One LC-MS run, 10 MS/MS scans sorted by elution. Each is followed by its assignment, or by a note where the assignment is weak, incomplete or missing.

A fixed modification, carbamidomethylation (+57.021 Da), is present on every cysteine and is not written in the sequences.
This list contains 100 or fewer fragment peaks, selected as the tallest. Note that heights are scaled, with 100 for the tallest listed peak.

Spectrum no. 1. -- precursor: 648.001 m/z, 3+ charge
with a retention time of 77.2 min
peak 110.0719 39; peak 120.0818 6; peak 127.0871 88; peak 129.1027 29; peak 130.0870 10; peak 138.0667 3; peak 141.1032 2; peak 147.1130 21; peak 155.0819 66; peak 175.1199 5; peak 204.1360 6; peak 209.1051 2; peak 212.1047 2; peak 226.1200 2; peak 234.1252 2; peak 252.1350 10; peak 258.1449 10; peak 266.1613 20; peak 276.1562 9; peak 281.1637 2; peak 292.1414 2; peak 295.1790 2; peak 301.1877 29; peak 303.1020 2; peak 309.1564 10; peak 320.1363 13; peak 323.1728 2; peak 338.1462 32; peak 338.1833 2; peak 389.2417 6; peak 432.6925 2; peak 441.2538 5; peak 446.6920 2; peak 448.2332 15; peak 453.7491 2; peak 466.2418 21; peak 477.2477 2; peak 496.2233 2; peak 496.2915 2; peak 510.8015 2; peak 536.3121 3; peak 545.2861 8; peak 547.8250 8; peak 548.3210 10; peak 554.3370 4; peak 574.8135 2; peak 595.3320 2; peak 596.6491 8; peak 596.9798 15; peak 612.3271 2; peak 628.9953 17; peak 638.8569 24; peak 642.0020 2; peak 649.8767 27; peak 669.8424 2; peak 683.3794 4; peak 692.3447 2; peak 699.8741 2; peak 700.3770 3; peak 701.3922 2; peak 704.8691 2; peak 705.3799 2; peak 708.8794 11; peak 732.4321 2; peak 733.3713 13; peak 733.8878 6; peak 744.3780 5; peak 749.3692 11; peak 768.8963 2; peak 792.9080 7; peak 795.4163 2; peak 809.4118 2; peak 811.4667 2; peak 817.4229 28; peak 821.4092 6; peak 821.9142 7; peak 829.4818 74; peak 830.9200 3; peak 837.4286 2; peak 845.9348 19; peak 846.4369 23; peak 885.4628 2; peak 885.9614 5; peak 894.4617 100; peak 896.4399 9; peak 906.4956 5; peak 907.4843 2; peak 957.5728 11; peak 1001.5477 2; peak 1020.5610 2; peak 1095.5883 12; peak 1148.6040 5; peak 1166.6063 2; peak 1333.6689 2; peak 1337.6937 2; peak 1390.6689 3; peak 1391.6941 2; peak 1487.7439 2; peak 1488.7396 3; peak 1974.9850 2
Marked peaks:
127.0871 a2
129.1027 y1-H2O
130.0870 y1-NH3
147.1130 y1
155.0819 b2
204.1360 y2
226.1200 int(GPA)
234.1252 b3-H2O
252.1350 b3
281.1637 a4
301.1877 y3
309.1564 b4
323.1728 int(PGPA)
477.2477 b6
574.8135 y13-H2O^2
612.3271 y14^2
628.9953 y22^3
642.0020 precursor-H2O^3
704.8691 y16^2
768.8963 y18^2
817.4229 y19^2
821.4092 b20^2
821.9142 b20^2 isotope
837.4286 y20-NH3^2
845.9348 y20^2
846.4369 y20^2 isotope
885.4628 y21-H2O^2
894.4617 y21^2
1095.5883 y12
1337.6937 y15
1391.6941 y16-NH3
Assignment: GPPGPAGANGAPGLRGGAGEPGK
Conf.: very high, 99%
Another precursor seems to contribute: EAHKPPVFIEK (2+, m/z 647.86): y2 276.1562, b3 338.1462, y3 389.2417, b4 466.2418, y4 536.3121, y6 732.4321, y7 829.4818, y8 957.5728, b10 1148.6040

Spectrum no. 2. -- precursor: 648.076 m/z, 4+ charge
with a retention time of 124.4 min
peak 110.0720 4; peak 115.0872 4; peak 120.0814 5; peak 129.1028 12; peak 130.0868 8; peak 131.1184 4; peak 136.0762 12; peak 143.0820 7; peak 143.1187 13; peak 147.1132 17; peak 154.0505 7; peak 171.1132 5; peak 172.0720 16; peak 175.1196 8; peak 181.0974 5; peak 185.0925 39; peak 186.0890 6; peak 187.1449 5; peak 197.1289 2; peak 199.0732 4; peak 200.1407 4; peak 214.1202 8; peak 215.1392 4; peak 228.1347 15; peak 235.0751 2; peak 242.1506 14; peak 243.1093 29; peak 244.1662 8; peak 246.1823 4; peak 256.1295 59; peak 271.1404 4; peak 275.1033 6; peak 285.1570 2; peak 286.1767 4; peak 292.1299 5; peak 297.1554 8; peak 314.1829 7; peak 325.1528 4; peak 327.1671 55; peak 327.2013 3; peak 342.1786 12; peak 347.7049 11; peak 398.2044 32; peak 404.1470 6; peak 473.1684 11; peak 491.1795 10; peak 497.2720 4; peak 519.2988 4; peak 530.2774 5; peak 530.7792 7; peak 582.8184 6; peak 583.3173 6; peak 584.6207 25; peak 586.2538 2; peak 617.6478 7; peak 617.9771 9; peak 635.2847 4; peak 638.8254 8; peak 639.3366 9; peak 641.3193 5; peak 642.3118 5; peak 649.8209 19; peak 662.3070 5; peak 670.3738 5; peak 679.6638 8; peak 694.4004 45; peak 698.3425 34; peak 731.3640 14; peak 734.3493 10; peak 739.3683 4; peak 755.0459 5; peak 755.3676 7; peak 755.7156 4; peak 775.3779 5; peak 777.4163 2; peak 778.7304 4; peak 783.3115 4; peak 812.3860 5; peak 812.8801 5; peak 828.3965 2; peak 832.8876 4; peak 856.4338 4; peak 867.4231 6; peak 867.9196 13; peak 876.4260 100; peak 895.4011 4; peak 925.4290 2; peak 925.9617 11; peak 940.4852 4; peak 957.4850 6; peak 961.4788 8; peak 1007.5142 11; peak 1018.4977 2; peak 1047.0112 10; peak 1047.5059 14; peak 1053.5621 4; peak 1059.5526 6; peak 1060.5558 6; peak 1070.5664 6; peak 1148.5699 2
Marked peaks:
115.0872 int(AA-CO)
129.1028 y1-H2O
130.0868 y1-NH3
143.0820 int(AA)
143.1187 int(AV-CO)
147.1132 y1
171.1132 int(AV)
172.0720 int(GN)
185.0925 b2
186.0890 int(NA)
197.1289 int(VP)
214.1202 int(AAA)
228.1347 a3
242.1506 int(AAV)
243.1093 int(GNA)
244.1662 y2
256.1295 b3
271.1404 int(VGN)
285.1570 int(NAV)
327.1671 b4
342.1786 int(AVGN)
398.2044 b5
497.2720 b6
584.6207 y16^3
617.6478 y17^3
617.9771 y17^3 isotope
698.3425 y20^3
731.3640 y21^3
739.3683 b9
755.0459 y22^3
778.7304 y23^3
867.4231 y16-H2O^2
867.9196 y16-NH3^2
876.4260 y16^2
925.9617 y17^2
961.4788 y18^2
1018.4977 y19^2
1047.0112 y20^2
1047.5059 y20^2 isotope
Assignment: [+42.0106]-AAAAAVGNAVPCGARPCGVRPDGQPK
Conf.: high, 90%

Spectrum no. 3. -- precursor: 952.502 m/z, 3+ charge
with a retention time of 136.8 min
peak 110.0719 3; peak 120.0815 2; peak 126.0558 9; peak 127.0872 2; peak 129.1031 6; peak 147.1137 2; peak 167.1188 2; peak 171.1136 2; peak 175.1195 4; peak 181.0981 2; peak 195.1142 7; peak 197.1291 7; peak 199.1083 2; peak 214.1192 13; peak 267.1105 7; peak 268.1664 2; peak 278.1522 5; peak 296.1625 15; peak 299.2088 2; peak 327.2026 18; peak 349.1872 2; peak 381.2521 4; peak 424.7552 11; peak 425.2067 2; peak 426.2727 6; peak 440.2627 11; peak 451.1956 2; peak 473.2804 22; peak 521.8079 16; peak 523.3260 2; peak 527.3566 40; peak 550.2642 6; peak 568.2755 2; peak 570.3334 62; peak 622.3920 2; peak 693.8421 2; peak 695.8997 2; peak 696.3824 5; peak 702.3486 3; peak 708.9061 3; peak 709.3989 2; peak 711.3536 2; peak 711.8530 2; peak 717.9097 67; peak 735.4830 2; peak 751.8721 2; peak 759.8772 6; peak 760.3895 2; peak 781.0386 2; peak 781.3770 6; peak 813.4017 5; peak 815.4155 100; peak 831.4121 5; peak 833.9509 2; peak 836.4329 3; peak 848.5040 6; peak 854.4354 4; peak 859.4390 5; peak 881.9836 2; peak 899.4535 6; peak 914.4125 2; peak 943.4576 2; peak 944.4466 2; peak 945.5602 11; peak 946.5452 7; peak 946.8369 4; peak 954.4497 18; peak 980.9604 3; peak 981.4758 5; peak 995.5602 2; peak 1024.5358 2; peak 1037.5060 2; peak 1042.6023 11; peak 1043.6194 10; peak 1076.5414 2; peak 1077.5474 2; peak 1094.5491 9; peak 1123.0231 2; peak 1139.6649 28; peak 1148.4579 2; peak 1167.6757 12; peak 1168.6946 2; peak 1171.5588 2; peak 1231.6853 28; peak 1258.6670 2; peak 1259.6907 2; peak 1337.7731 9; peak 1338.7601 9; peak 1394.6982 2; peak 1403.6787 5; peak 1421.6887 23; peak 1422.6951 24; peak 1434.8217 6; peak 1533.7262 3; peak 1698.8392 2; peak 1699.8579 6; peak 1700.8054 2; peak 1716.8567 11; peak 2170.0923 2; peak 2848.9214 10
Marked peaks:
110.0719 imm. H
167.1188 int(PP-CO)
171.1136 int(PT-CO)
175.1195 y1
181.0981 int(PT-H2O)
195.1142 int(PP)
199.1083 int(PT)
267.1105 b2
278.1522 int(PPT-H2O)
296.1625 int(PPT)
327.2026 int(KPT)
424.7552 y8^2
425.2067 int(PTEP)
426.2727 int(TVKP)
440.2627 y4
451.1956 b4-H2O
473.2804 y9^2
521.8079 y10^2
550.2642 b5-H2O
568.2755 b5
570.3334 y11^2
702.3486 b13-H2O^2
708.9061 y14-H2O^2
709.3989 y14-NH3^2
711.3536 b13^2
711.8530 b13^2 isotope
717.9097 y14^2
759.8772 b14^2
848.5040 y8
945.5602 y9
946.8369 precursor-NH3^3
1042.6023 y10
1076.5414 b10-H2O
1077.5474 b10-H2O isotope
1094.5491 b10
1139.6649 y11
1337.7731 y13
1403.6787 b13-H2O
1421.6887 b13
1422.6951 b13 isotope
1434.8217 y14
1698.8392 b16-H2O
1716.8567 b16
Assignment: EHTTVKPTEAPTEPPTPPPPPTIPPAR
Conf.: high, 90%

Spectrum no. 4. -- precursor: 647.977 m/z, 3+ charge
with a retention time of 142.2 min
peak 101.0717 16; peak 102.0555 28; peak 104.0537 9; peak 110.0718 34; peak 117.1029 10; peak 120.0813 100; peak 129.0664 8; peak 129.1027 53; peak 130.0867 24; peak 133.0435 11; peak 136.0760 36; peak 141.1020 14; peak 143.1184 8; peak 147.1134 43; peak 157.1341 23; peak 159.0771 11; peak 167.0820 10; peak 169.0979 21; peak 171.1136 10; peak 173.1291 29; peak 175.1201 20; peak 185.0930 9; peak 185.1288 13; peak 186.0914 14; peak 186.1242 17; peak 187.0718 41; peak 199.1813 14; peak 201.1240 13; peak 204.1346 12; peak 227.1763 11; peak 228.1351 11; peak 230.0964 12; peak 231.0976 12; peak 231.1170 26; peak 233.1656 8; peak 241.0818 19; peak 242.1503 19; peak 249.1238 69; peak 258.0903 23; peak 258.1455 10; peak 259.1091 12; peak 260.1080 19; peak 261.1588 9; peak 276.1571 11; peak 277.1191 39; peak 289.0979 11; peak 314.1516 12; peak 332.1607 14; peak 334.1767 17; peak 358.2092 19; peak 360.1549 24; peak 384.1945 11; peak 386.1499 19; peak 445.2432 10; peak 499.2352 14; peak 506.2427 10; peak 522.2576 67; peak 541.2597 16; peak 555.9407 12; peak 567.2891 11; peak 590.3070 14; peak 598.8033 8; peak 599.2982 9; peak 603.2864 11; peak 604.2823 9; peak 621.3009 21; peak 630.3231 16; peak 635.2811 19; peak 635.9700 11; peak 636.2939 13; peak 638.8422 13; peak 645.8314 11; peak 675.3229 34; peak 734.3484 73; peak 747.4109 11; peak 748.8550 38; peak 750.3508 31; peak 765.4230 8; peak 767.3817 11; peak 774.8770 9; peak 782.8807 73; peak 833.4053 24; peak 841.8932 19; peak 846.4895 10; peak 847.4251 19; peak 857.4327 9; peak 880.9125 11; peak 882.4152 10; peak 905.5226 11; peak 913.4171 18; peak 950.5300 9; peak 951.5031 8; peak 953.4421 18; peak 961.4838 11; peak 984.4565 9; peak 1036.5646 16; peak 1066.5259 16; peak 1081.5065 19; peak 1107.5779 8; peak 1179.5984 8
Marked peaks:
101.0717 imm. Q
102.0555 a1
110.0718 imm. H
120.0813 imm. F
129.1027 y1-H2O
130.0867 y1-NH3
133.0435 imm. C(cam)
147.1134 y1
249.1238 a2
259.1091 b2-H2O
261.1588 y2
277.1191 b2
358.2092 y3
360.1549 b3-H2O
384.1945 y7^2
386.1499 int(PCQ)
445.2432 y4
499.2352 int(PCQL)
522.2576 y14^3
555.9407 y15^3
590.3070 y11^2
630.3231 y6
645.8314 y12-NH3^2
734.3484 y13^2
750.3508 y7-NH3
767.3817 y7
782.8807 y14^2
833.4053 y15^2
882.4152 y8
953.4421 y9
1066.5259 y10
1179.5984 y11
Assignment: Q[+0.9840]FTPCQLLADHANSPNK
Conf.: very high, 98%

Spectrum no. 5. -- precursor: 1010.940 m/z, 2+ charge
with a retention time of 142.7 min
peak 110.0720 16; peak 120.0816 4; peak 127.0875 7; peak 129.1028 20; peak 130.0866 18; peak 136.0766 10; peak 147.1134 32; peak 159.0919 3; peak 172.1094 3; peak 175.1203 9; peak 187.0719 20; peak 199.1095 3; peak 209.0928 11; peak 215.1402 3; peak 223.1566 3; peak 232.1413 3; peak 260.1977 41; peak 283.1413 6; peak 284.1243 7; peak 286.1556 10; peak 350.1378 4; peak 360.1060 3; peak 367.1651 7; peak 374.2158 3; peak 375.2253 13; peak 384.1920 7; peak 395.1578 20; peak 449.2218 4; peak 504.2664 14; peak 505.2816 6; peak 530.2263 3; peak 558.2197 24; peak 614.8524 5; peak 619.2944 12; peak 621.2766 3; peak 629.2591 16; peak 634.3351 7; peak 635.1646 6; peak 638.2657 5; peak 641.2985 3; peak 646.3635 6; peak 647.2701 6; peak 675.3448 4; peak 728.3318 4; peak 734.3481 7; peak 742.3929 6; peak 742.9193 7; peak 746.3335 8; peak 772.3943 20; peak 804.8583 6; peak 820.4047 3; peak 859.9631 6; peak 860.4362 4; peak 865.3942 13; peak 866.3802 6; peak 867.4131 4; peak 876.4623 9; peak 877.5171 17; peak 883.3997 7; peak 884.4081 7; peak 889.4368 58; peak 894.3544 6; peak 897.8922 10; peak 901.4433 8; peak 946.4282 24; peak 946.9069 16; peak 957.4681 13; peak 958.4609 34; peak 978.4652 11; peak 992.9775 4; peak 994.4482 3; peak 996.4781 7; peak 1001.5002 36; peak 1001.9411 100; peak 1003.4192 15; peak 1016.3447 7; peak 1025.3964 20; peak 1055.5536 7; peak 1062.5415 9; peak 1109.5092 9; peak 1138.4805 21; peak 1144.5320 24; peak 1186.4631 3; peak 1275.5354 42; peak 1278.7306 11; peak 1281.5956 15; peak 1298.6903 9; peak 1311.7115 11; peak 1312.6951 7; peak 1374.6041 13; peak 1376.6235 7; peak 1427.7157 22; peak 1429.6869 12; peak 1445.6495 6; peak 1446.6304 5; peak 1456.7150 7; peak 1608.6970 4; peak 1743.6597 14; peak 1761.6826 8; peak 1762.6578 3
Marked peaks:
110.0720 imm. H
129.1028 y1-H2O
130.0866 y1-NH3
136.0766 imm. Y
147.1134 y1
187.0719 int(GE)
199.1095 a2
209.0928 b2-H2O
260.1977 y2
284.1243 b3
350.1378 int(GEY)
360.1060 int(DDE)
375.2253 y3
395.1578 b4-H2O
504.2664 y4
558.2197 b5-H2O
619.2944 y5
629.2591 b6-H2O
638.2657 y10^2
647.2701 b6
728.3318 b7-H2O
746.3335 b7
804.8583 y13^2
865.3942 b8-H2O
883.3997 b8
884.4081 b8 isotope
894.3544 y7
897.8922 y15^2
946.4282 y16^2
978.4652 b9-H2O
996.4781 b9
1001.9411 precursor-H2O^2
1025.3964 y8
1109.5092 b10-H2O
1138.4805 y9
1275.5354 y10
1374.6041 y11
1445.6495 y12
1608.6970 y13
1743.6597 b15-H2O
1761.6826 b15
Assignment: EPGEYAVHIMCDDEDIK
Conf.: very high, 99%

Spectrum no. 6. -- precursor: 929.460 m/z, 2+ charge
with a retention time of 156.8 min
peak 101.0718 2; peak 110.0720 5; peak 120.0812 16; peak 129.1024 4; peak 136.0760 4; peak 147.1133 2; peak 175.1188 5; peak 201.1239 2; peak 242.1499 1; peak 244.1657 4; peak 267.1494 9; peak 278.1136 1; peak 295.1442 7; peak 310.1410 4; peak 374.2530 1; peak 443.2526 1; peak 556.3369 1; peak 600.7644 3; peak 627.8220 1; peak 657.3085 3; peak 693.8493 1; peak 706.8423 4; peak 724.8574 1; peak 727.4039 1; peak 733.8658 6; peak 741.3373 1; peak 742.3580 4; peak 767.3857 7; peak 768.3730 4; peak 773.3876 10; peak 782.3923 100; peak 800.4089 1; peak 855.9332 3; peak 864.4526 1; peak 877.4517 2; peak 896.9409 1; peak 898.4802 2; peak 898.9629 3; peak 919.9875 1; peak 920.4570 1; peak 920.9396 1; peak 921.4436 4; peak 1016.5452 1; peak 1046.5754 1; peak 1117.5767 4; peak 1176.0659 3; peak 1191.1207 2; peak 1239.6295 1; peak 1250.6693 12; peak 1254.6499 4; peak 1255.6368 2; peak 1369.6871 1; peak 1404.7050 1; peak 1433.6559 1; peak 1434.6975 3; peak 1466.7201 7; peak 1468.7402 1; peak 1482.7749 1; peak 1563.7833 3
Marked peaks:
101.0718 imm. Q
110.0720 imm. H
120.0812 imm. F
175.1188 y1
242.1499 int(QL)
267.1494 a2
295.1442 b2
310.1410 int(PPD)
627.8220 y10^2
724.8574 y12-H2O^2
733.8658 y12^2
741.3373 b6
773.3876 y13-H2O^2
782.3923 y13^2
855.9332 y14^2
920.4570 precursor-H2O^2
920.9396 precursor-NH3^2
1016.5452 y8
1117.5767 y9
1254.6499 y10
1369.6871 y11
1466.7201 y12
1563.7833 y13
Assignment: FFPPDHTQLQEELTR
Conf.: very high, 99%

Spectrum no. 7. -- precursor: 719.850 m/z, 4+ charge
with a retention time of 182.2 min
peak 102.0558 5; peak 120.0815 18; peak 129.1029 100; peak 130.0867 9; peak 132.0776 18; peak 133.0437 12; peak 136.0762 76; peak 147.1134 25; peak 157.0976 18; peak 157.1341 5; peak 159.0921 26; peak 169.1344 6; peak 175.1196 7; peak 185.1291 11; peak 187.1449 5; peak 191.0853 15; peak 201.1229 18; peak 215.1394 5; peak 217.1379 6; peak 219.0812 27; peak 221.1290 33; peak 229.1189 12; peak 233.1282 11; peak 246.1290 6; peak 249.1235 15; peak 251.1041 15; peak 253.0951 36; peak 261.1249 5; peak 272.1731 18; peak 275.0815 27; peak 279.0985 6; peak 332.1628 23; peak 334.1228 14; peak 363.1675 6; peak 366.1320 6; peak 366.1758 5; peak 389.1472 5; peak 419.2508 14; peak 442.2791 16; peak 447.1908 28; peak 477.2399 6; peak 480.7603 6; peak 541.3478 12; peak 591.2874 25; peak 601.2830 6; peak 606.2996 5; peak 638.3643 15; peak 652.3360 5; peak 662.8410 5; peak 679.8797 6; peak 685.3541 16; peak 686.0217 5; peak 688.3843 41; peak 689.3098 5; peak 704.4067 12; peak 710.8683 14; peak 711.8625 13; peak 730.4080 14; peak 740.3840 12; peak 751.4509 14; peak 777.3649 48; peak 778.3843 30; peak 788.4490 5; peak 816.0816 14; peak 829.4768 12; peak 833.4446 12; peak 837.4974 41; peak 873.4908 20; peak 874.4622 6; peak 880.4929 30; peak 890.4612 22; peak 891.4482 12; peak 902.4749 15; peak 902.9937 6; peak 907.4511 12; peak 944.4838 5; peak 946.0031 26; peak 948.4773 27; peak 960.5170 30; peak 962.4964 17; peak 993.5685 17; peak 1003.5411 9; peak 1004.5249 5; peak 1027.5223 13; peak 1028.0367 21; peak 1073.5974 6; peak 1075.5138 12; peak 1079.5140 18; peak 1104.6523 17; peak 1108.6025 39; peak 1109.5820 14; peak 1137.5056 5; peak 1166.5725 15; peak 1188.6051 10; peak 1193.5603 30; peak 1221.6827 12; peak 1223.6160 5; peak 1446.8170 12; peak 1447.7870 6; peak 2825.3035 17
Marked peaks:
129.1029 a2
130.0867 y1-NH3
133.0437 imm. C(cam)
136.0762 imm. Y
147.1134 y1
157.0976 b2
389.1472 int(N[+0.9840]CI)
480.7603 y9^2
685.3541 y19^3
873.4908 y8
902.4749 y17^2
907.4511 y24^3
946.0031 y18^2
960.5170 y9
1027.5223 y19^2
1073.5974 y10
1166.5725 y21^2
1446.8170 y13
Assignment: GVN[+0.9840]CIDYYSGGDKPYLISGADDRLVK
Conf.: moderate, 75%
Other contenders: GVNCIDYYSGGDKPYLISGADDRLVK via the M+1 peak - very low, 10%
The extra dalton could be deamidation or an isotope peak.

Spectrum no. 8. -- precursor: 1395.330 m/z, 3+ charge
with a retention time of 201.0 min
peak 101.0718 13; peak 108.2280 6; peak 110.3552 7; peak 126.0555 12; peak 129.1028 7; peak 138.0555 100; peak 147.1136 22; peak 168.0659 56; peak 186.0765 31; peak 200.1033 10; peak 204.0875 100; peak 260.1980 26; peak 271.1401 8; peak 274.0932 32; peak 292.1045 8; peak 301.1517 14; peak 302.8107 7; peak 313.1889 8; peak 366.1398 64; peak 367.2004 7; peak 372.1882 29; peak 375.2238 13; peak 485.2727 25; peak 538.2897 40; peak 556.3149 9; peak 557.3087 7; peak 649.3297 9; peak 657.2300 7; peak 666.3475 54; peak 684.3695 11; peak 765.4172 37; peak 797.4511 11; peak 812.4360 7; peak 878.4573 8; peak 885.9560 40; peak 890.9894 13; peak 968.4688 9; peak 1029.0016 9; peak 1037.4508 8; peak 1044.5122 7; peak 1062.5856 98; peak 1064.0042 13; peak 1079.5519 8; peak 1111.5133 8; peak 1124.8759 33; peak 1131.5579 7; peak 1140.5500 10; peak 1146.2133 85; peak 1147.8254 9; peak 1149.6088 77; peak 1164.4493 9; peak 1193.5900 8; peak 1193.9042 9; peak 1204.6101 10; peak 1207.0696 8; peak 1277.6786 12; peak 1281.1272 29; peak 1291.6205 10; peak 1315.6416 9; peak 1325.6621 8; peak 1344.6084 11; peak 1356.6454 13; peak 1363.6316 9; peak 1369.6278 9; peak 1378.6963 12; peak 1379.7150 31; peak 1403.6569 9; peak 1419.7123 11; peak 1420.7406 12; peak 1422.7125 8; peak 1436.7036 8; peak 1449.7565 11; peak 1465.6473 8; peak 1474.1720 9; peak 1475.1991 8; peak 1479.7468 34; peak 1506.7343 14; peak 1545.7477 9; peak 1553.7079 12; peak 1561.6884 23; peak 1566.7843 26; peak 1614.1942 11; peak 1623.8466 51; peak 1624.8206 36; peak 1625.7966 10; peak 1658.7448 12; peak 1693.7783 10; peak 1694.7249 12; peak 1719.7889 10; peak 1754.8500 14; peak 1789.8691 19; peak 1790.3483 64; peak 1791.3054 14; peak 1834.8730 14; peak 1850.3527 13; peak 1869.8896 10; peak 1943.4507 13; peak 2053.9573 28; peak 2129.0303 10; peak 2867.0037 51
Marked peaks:
101.0718 imm. Q
129.1028 y1-H2O
147.1136 y1
260.1980 y2
271.1401 int(AQA)
301.1517 b3
313.1889 int(QAL)
372.1882 b4
375.2238 y3
485.2727 b5
538.2897 y4
556.3149 b6
649.3297 y5-NH3
666.3475 y5
684.3695 b7
765.4172 y6
797.4511 b8
1062.5856 y9
1149.6088 y10
1207.0696 b24-NH3^2
1277.6786 y11
1344.6084 b27-NH3^2
1403.6569 b28^2
1420.7406 b14
1479.7468 y13
1561.6884 b31^2
1566.7843 y14
1623.8466 y15
1658.7448 y31^2
1754.8500 y16
1850.3527 y35^2
1869.8896 y17
2129.0303 b22
Assignment: TAQALAQLAAQ[+0.9840]HSQSGSTTTSSWDMGSTTQSPSLVQYDLK
Conf.: low, 50%
Other contenders: TAQALAQLAAQHSQ[+0.9840]SGSTTTSSWDMGSTTQSPSLVQYDLK - low, 45%
Too few site-determining ions to place the modification firmly.

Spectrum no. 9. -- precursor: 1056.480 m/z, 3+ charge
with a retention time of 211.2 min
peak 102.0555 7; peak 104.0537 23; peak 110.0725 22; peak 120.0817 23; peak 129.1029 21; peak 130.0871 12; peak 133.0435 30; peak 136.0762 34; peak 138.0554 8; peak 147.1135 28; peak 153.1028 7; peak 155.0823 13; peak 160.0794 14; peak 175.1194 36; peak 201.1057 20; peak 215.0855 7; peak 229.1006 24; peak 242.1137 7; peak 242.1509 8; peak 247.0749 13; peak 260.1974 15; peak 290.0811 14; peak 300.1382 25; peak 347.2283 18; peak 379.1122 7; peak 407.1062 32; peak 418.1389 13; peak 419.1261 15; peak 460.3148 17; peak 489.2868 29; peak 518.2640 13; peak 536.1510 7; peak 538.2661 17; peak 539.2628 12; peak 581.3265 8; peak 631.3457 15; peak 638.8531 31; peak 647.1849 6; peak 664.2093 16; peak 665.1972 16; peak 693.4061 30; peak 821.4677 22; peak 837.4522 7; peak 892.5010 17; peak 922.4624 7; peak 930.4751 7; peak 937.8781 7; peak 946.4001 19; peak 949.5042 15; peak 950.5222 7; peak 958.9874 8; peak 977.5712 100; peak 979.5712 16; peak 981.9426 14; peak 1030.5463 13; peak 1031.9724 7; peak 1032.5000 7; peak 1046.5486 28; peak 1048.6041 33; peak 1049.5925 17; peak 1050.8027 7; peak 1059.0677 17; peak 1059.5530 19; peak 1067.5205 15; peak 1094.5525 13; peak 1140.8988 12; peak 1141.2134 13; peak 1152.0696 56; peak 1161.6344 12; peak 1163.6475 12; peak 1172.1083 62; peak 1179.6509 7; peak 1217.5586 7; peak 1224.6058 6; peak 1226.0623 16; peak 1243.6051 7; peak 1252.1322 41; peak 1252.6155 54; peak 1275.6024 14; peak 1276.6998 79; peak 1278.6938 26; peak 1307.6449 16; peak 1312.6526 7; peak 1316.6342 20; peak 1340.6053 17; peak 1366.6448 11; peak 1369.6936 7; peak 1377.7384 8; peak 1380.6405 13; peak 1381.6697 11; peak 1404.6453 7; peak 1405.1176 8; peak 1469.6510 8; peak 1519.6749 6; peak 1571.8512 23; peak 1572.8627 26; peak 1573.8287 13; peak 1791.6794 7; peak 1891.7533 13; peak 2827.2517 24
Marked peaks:
102.0555 imm. E
104.0537 imm. M
129.1029 y1-H2O
130.0871 y1-NH3
133.0435 imm. C(cam)
136.0762 imm. Y
147.1135 y1
155.0823 int(PG)
201.1057 int(PM-CO)
229.1006 int(PM)
242.1137 int(PGS)
247.0749 b2
260.1974 y2
290.0811 int(CQ[+0.9840])
300.1382 int(PMA)
347.2283 y3
379.1122 a3
407.1062 b3
419.1261 int(CQ[+0.9840]E)
460.3148 y4
489.2868 y9^2
518.2640 int(PGSYL)
536.1510 b4
581.3265 y11-H2O^2
631.3457 int(PGSYLI)
638.8531 y12^2
647.1849 b5-H2O
665.1972 b5
977.5712 y9
1030.5463 y18^2
1048.6041 y10
1050.8027 precursor-NH3^3
1059.0677 y19^2
1161.6344 y11-H2O
1172.1083 y21^2
1179.6509 y11
1243.6051 y22-NH3^2
1252.1322 y22^2
1276.6998 y12
1307.6449 y23-H2O^2
1316.6342 y23^2
1377.7384 y13
1891.7533 b15
Assignment: MDCQ[+0.9840]ECPEGYRVTYTPMAPGSYLISIK
Conf.: moderate, 80%
Other contenders: MDCQECPEGYRVTYTPMAPGSYLISIK via the M+1 peak - very low, 15%
The extra dalton could be deamidation or an isotope peak.

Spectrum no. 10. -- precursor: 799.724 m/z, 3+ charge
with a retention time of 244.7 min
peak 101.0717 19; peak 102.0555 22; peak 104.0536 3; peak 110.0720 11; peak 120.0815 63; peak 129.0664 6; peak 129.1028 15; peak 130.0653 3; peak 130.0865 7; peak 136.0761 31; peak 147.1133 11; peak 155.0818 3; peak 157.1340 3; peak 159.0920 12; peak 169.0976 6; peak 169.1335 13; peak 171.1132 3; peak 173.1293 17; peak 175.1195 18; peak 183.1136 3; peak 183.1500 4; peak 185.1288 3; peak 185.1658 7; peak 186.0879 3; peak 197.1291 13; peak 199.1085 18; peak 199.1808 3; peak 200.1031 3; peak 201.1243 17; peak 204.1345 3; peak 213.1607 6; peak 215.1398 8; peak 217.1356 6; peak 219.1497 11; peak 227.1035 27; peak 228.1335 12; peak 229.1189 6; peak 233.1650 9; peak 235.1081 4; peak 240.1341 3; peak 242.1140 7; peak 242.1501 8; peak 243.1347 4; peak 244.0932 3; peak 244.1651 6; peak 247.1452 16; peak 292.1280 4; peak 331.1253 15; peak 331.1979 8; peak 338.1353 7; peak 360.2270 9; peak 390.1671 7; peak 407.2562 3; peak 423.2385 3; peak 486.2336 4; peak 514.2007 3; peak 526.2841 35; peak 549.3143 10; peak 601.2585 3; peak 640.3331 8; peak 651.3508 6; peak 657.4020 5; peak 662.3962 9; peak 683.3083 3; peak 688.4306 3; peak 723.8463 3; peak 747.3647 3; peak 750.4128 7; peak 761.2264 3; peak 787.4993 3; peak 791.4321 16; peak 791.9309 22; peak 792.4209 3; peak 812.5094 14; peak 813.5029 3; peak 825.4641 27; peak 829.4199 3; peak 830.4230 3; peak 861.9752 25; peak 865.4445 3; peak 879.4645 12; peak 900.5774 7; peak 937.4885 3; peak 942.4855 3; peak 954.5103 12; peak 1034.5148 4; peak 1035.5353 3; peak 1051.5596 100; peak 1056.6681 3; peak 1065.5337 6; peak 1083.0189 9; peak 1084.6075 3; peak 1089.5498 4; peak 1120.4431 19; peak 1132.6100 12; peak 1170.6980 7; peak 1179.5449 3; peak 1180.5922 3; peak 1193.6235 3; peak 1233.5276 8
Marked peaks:
102.0555 imm. E
104.0536 imm. M
120.0815 imm. F
136.0761 imm. Y
175.1195 y1
201.1243 a2
229.1189 b2
390.1671 int(PEY)
526.2841 y8^2
549.3143 y4
662.3962 y5
825.4641 y6
937.4885 y7-NH3
954.5103 y7
1051.5596 y8
1120.4431 b9
1233.5276 b10
Assignment: DLIMDNCEELIPEYLNFIR
Conf.: very high, 99%

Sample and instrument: Sample organism: Homo sapiens. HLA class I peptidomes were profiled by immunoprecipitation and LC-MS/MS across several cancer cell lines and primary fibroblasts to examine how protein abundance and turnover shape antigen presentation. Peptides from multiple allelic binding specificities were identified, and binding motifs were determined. Sample details: material: cells; extract: HLA class I bound peptides (immunoprecipitation); fraction: SCX fraction 2. The spectra were recorded with HCD fragmentation.